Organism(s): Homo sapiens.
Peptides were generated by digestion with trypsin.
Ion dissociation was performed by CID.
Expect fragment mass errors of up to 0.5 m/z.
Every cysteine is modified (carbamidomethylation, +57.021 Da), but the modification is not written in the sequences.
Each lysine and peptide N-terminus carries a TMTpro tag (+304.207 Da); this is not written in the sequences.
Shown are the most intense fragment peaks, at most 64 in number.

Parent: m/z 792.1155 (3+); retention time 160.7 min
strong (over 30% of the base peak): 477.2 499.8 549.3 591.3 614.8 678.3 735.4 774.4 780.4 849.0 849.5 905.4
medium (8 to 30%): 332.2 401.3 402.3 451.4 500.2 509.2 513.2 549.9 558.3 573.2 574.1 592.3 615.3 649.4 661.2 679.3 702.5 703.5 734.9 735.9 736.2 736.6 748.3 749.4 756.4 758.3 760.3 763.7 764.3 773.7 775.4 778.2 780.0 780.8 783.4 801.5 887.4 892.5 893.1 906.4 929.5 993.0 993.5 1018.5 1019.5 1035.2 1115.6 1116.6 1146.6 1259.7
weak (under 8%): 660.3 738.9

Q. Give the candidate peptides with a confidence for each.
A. ALNVVQSVLQINLSNSTNR, firm, 99%

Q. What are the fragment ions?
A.
477.2: y4
591.3: y5
678.3: y6
905.4: y8
1018.5: y9
1146.6: y10
1259.7: y11
702.5: b4
801.5: b5
929.5: b6
1115.6: b8
614.8: b9^2
735.4: b11^2
849.0: b13^2
892.5: b14^2
993.0: b16^2
573.2: y5-H2O
660.3: y6-H2O
661.2: y6-NH3
887.4: y8-H2O
783.4: b12-H2O^2 or b5-H2O
592.3: y5 M+1
679.3: y6 M+1
906.4: y8 M+1
1019.5: y9 M+1
1116.6: b8 M+1

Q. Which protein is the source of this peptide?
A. Nucleolar protein 8 (NOL8, Q76FK4), residues 915 to 933.

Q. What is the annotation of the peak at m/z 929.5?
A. Ion b6 is the peak at m/z 929.5: the first 6 residues (ALNVVQ), charge 1+.